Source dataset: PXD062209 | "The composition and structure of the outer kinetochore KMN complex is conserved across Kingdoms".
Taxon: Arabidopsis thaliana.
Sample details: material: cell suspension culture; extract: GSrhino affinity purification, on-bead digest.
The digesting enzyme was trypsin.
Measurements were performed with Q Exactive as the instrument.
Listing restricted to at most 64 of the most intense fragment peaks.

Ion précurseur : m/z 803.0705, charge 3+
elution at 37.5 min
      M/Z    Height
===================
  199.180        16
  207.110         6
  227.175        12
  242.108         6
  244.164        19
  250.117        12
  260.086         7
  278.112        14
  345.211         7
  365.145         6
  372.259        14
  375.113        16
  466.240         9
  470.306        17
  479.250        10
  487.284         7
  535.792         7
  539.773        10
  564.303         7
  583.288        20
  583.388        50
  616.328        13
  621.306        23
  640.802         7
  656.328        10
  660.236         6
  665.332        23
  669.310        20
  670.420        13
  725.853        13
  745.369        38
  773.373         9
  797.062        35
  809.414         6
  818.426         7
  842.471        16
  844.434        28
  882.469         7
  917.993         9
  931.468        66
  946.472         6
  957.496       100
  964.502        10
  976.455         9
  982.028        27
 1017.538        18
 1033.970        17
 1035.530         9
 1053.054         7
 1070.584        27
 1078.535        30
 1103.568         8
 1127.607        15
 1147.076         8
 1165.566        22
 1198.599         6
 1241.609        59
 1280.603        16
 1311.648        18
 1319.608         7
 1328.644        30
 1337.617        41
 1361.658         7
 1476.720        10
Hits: {"RLTVISGDDLGDSFSVEEDKPK": "high"}
Formula: C103H167N27O39
Monoisotopic mass: 2406.1914 Da
Matched intensity: 68%
Backbone bonds with an ion: 16 of 21
Precursor neutral mass: 2406.190 Da
Residues whose order the peaks leave open: R1-V4, G7-D8, P21-K22
Peak identities: y2 (244.164), internal SGD (260.086), y3 (372.259), internal SGDD (375.113), y8++ (466.240), b4 (470.306), b9++ (479.250), y4 (487.284), b10++ (535.792), y9++ (539.773), b11++ (564.303), y10++ (583.288), b5 (583.388), y5 (616.328), y11++ (640.802), b13-H2O++ (656.328), b13++ (665.332), y12++ (669.310), b6 (670.420), y13++ (725.853), y6 (745.369), b15-H2O++ (773.373), prec-H2O+++ (797.062), b8 (842.471), y7 (844.434), y8 (931.468), b9 (957.496), b10 (1070.584), y9 (1078.535), b11 (1127.607), y10 (1165.566), y11 (1280.603), b13-H2O (1311.648), y12-H2O (1319.608), y12 (1337.617), b14 (1476.720)